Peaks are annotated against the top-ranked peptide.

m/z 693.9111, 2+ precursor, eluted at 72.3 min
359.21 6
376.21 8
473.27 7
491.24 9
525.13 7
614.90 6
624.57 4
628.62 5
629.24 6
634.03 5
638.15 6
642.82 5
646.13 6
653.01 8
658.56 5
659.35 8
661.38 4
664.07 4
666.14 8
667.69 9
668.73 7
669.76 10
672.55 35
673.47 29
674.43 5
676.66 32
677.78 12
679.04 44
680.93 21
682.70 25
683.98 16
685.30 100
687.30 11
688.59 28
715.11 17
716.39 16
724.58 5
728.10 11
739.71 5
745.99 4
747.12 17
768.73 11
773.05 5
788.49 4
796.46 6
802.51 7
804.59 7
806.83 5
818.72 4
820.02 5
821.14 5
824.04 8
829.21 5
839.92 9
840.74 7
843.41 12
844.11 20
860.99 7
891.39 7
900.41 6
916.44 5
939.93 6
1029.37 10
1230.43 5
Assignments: y6 at 672.55, b4 at 715.11, b5 +S at 802.51, a4 at 687.30, precursor-H2O(2+) at 685.30
Hits:
#1 (tmt)-ELQDSILALR (highly likely)
Formula: C58[13C]4H108N15[15N]O19; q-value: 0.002; Order not fixed by the main ion series: E1-D4, I6-R10

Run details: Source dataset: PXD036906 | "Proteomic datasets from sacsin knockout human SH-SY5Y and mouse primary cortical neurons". Derived from Mus musculus. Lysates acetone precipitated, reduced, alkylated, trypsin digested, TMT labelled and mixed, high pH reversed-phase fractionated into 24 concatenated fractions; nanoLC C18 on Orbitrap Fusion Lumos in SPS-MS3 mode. Proteolysis: trypsin. The fragments were produced by CID. Fragment tolerance: 0.5 m/z.